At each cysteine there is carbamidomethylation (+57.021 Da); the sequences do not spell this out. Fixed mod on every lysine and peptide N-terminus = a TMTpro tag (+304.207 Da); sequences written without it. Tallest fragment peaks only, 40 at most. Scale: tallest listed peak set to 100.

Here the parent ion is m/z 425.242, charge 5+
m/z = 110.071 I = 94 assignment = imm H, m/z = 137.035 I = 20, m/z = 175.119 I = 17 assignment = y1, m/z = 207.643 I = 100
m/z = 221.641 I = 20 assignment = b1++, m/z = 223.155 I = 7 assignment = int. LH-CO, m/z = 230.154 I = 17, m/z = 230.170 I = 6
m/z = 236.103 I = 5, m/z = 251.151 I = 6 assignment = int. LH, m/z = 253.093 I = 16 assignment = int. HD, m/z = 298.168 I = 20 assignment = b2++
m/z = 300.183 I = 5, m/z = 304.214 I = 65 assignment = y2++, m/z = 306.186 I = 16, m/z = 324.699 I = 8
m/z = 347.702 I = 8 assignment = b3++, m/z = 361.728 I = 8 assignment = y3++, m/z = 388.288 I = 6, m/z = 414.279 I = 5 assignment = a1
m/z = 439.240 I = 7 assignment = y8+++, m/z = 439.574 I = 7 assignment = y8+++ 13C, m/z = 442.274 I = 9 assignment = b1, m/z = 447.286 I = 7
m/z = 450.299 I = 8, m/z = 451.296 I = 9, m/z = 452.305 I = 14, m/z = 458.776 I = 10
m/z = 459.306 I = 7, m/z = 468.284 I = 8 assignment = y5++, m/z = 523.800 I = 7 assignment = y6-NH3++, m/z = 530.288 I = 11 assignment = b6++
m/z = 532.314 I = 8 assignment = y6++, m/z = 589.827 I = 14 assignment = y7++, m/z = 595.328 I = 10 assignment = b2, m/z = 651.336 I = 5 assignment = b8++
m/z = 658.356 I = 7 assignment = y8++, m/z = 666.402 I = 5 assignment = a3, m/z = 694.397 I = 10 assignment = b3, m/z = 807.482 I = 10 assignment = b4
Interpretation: HH[Oxidation]VLHDQNVDKR - 90%
Elemental formula: C79[13C]14H150N26[15N]4O26; Intensity explained: 62%; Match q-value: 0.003; Protein: 2-oxoglutarate dehydrogenase complex component E1 (Ogdh, Q60597); Position in protein: 687-698; Observed mass: 2121.174 Da; Residues whose order the peaks leave open: none

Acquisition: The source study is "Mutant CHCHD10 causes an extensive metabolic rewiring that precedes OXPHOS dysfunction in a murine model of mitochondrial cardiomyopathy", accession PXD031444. Organism of origin: Mus musculus. Sample conditions: material: heart. Protease for the digest: trypsin. Instrument = Orbitrap Fusion Lumos; fragmentation = HCD.